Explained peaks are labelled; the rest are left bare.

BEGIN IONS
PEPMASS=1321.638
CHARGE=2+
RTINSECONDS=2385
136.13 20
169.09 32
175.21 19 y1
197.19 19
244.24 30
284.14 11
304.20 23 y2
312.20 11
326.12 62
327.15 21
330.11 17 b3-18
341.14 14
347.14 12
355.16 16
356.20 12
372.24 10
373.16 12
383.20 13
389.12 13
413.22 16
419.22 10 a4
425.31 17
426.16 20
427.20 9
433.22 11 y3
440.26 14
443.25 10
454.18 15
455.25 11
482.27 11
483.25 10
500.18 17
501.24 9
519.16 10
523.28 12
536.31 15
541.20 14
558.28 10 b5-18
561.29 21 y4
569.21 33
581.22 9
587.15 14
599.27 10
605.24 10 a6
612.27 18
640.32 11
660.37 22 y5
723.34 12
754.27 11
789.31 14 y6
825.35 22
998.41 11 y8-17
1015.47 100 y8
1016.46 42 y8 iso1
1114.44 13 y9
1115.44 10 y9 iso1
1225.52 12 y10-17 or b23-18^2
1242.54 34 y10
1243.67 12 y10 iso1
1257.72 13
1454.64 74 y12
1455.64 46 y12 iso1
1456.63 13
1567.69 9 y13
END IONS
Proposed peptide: YSPVEGADANALPDQVPEEVKEER
Assignment confidence: highly likely
Other candidates: none
Elemental formula: C113H176N30O43
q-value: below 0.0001
Taxon: Escherichia coli
Precursor neutral mass: 2641.261 Da
Residues the ladder does not order: Y1-A11, P13-D14, P17-E18

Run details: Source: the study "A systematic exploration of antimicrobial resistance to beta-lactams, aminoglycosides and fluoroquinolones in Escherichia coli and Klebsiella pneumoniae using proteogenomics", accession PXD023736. In terms of species, the sample is from Escherichia coli. Proteolytic enzyme: trypsin. Instrument: Orbitrap Fusion Lumos; fragmentation: HCD. Low-resolution MS/MS; allow 0.5 m/z on fragment masses.